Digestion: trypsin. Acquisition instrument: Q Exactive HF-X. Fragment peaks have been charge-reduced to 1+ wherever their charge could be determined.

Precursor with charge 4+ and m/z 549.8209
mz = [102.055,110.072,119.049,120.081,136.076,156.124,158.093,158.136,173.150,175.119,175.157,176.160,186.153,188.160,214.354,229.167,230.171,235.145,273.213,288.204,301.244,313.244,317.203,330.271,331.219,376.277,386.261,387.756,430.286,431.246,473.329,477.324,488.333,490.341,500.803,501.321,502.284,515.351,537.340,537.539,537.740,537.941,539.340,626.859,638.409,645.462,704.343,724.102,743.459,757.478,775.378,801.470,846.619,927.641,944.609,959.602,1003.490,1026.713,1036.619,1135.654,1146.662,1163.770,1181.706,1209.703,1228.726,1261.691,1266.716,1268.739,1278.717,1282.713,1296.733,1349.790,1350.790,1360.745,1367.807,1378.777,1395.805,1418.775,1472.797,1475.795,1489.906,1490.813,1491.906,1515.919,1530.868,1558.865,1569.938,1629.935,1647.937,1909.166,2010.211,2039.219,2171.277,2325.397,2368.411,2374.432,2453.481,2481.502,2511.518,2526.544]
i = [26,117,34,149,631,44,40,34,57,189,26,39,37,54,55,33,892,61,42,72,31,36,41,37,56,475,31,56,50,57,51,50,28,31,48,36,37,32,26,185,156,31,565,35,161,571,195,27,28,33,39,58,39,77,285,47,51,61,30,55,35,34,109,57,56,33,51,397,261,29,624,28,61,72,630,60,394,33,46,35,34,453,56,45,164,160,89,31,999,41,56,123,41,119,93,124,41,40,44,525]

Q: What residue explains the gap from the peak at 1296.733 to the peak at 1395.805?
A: The spacing comes out at 99.072. That corresponds to valine (V), residue mass 99.068.

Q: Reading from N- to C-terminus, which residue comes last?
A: Lysine, K.

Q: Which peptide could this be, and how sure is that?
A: (+229.16)-SRK(+229.16)ESYSVYVYK(+229.16)
Est. probability: 99%

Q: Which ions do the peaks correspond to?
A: y1 (376.277), y2 (539.340), y3 (638.409), y4 (801.470), b1 (317.203), b4 (959.602), b6 (1209.703), b7 (1296.733), b8 (1395.805), b9 (1558.865), b7-H2O (1278.717), b8-NH3 (1378.777), a6 (1181.706), a7 (1268.739), a8 (1367.807), a9 (1530.868), imm. E (102.055), imm. Y (136.076), intact tag (230.171)

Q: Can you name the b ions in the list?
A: b1, b4, b6, b7, b8 and b9.

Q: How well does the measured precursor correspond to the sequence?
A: m/z calculated: 549.8212. Resulting error: -0.6 ppm.